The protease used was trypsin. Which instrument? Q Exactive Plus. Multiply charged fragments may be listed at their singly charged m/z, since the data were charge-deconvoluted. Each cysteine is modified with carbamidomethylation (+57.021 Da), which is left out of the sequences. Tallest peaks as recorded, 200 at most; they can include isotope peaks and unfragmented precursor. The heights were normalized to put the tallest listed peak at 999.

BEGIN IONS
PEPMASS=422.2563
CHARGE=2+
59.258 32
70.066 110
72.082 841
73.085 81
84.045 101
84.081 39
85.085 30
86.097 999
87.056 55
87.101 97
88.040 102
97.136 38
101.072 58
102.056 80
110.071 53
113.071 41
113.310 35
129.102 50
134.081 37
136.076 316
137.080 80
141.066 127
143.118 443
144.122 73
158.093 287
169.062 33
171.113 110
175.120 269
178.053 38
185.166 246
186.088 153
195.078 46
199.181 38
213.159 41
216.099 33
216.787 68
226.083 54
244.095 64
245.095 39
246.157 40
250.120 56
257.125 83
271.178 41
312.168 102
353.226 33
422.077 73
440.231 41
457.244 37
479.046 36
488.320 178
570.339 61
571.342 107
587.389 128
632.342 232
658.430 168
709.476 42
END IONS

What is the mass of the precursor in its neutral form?
It is 842.498 Da, since (m/z − 1.00728) × 2 gives that value.

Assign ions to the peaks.
  72.082 V immonium
  73.085 V immonium M+1
  86.097 L/I immonium
  87.056 a1
  87.101 L/I immonium M+1
  143.118 int(AV-28)
  144.122 int(AV-28) M+1
  158.093 a2
  169.062 b2-17
  171.113 int(AV)
  175.120 y1
  185.166 int(VL-28)
  186.088 b2
  213.159 int(VL)
  257.125 b3
  271.178 y2-17
  457.244 b5
  488.320 y4
  587.389 y5
  658.430 y6

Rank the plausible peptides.
NAAVTVLR
Posterior probability: 0.98

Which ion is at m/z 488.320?
The annotation at m/z 488.320 is y4, which stands for the last 4 residues (TVLR), charge 1+.

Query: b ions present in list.
b2, b3 and b5.

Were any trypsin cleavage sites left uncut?
It has none.